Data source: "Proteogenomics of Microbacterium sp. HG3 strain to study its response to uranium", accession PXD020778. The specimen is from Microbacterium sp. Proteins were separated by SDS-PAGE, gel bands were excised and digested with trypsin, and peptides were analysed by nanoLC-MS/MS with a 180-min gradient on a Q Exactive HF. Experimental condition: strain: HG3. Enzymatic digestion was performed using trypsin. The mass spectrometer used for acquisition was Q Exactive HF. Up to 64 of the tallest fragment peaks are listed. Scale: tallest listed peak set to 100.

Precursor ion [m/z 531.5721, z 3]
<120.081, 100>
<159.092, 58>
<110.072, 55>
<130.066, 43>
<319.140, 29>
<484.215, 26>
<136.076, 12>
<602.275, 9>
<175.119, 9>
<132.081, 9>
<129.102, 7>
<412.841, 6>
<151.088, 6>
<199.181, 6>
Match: RDPDWSSFPWHY 90%
Chemical formula: C76H93N19O20
Share of listed intensity explained: 77%
Cleavages seen: 3 of 11
Order not fixed by the main ion series: R1-D4, W5-F8, P9-W10, H11-Y12
Annotation: 120.081 (immonium F), 159.092 (immonium W), 110.072 (immonium H), 319.140 (y2), 484.215 (b4), 136.076 (immonium Y), 602.275 (y4)